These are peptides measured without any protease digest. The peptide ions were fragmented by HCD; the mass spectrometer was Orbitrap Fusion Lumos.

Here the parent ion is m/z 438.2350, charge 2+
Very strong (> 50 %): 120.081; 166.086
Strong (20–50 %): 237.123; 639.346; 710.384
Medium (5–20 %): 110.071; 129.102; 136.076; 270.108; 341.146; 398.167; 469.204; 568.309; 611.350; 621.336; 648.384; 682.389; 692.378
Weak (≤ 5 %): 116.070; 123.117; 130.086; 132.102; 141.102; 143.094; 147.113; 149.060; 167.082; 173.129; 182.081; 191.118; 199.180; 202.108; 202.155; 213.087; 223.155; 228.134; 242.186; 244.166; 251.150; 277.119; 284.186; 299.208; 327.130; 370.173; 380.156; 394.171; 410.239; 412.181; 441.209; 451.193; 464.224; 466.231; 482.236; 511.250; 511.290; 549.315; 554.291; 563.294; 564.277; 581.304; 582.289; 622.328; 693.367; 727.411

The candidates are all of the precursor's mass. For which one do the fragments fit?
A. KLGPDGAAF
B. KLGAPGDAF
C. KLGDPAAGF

Option A, KLGPDGAAF. Series b and y, matched ions: 8 for A, 6 for B and 5 for C.

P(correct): 99%
Explained peaks: 166.086 is y1; 120.081 is F immonium; 639.346 is b7; 710.384 is b8; 237.123 is y2; 682.389 is a8; 568.309 is b6; 611.350 is a7; 621.336 is b7-H2O; 341.146 is internal PDGA; 692.378 is b8-H2O; 270.108 is internal GPD; 412.181 is internal PDGAA; 511.290 is b5; 327.130 is internal GPDG; 299.208 is b3; 213.087 is internal PD; 242.186 is b2